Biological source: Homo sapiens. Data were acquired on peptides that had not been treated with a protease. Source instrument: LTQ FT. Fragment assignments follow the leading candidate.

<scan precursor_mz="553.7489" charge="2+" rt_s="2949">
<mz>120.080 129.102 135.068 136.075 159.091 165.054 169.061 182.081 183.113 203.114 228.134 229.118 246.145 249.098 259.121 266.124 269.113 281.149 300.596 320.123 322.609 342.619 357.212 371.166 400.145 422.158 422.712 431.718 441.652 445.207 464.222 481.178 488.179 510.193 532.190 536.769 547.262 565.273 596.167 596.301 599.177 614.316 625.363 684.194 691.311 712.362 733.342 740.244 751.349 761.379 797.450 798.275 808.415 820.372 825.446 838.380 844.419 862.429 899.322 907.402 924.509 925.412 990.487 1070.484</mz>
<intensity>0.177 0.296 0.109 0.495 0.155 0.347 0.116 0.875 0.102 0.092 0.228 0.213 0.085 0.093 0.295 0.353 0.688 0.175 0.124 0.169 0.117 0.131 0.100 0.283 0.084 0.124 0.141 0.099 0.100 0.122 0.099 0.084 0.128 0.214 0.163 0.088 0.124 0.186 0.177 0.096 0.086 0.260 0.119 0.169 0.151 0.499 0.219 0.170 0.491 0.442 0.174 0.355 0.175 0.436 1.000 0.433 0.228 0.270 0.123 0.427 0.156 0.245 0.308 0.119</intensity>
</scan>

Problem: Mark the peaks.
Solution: 182.081 [y1 +Y]; 269.113 [y2 +S]; 266.124 [b2 +HQ]; 464.222 [b4 +PT]; 565.273 [b5 +T]; 751.349 [b6 +W]; 838.380 [b7 +S]; 925.412 [b8 +S]; 249.098 [b2-NH3]; 547.262 [b5-H2O]; 733.342 [b6-H2O]; 820.372 [b7-H2O]; 907.402 [b8-H2O]; 136.075 [Imm-Y]; 159.091 [Imm-W]

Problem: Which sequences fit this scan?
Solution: HQPTTWSSY [99%]
Further peaks fit a co-eluting peptide: KEVEQFTQV, 2+, precursor 554.29. Ions: 246.145 [y2]; 357.212 [b3]; 614.316 [b5]; 761.379 [b6]; 862.429 [b7]; 990.487 [b8]